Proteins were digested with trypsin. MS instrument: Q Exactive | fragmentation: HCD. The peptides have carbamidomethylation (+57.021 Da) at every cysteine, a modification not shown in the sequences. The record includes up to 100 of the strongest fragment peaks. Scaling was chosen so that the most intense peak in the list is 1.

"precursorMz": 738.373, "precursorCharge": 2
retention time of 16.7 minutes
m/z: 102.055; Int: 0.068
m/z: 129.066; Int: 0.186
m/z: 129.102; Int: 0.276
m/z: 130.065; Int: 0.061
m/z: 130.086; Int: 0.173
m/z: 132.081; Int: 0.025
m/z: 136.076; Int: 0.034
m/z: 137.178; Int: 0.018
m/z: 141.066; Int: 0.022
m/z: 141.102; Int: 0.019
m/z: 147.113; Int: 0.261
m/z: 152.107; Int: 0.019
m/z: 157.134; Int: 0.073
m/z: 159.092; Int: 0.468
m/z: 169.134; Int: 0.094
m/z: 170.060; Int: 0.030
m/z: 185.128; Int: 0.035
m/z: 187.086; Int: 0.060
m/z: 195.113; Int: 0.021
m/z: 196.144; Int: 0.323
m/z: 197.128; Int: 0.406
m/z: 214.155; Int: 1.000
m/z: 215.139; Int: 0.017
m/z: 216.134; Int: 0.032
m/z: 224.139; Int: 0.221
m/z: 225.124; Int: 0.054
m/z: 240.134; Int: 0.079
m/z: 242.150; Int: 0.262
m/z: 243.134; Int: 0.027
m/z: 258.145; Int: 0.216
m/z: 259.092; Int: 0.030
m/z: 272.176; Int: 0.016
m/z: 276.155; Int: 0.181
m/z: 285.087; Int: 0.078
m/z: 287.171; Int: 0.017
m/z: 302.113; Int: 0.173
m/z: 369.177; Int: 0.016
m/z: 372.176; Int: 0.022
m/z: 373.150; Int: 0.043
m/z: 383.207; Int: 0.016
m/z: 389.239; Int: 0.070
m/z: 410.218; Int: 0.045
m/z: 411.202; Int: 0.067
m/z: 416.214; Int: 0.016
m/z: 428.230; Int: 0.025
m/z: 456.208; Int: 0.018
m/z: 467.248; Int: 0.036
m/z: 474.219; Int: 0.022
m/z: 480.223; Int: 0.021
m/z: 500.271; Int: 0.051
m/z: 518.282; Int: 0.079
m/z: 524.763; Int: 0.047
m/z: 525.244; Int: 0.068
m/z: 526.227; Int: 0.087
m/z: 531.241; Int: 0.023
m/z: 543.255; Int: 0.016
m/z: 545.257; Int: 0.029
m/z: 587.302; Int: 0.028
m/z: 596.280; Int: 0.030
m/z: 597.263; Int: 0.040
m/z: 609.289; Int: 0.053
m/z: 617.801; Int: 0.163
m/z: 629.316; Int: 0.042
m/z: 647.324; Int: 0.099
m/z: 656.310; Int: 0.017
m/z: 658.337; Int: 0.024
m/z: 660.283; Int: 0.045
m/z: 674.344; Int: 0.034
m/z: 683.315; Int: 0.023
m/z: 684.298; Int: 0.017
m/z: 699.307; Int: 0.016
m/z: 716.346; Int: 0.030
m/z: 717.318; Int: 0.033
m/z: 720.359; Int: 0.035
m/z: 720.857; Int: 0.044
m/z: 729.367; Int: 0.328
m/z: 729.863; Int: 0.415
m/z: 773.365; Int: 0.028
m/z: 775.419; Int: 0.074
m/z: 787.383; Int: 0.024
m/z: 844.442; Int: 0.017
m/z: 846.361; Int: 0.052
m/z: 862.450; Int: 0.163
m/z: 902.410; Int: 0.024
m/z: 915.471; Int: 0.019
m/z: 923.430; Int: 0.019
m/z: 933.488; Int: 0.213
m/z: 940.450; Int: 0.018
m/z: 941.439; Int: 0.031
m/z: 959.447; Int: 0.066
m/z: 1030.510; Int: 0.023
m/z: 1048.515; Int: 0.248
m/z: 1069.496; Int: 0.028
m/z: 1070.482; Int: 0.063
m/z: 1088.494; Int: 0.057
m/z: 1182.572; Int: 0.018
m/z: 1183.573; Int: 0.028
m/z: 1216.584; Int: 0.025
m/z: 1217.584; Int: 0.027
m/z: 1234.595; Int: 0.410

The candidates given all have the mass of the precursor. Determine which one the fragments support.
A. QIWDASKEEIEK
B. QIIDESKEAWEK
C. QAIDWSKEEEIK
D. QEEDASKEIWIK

A - QIWDASKEEIEK. b and y ion matches: 17 for A, 6 for B, 9 for C and 2 for D.

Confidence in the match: 0.99
Peak assignments: 102.055 (imm. E), 129.102 (y1-18), 130.086 (y1-17), 147.113 (y1), 159.092 (imm. W), 214.155 (a2), 215.139 (int(EI-28)), 216.134 (int(SK)), 224.139 (b2-18), 225.124 (b2-17), 242.150 (b2), 243.134 (int(EI)), 258.145 (y2-18), 259.092 (int(EE)), 276.155 (y2), 287.171 (int(ASK)), 302.113 (int(WD)), 372.176 (int(EEI)), 373.150 (int(WDA)), 389.239 (y3), 410.218 (b3-18), 411.202 (b3-17), 416.214 (int(ASKE)), 428.230 (b3), 467.248 (y8^2), 474.219 (int(SKEE)), 500.271 (y4-18), 518.282 (y4), 524.763 (y9^2), 525.244 (b4-18), 526.227 (b4-17), 543.255 (b4), 596.280 (b5-18), 597.263 (b5-17), 609.289 (y10-17^2), 617.801 (y10^2), 629.316 (y5-18), 647.324 (y5), 656.310 (b11-18^2), 674.344 (y11^2), 683.315 (b6-18), 684.298 (b6-17), 729.367 (parent-18^2), 729.863 (parent-17^2), 775.419 (y6), 844.442 (y7-18), 862.450 (y7), 915.471 (y8-18), 933.488 (y8), 940.450 (b8-18), 941.439 (b8-17), 1030.510 (y9-18), 1048.515 (y9), 1069.496 (b9-18), 1070.482 (b9-17), 1182.572 (b10-18), 1183.573 (b10-17), 1216.584 (y10-18), 1217.584 (y10-18 iso1), 1234.595 (y10)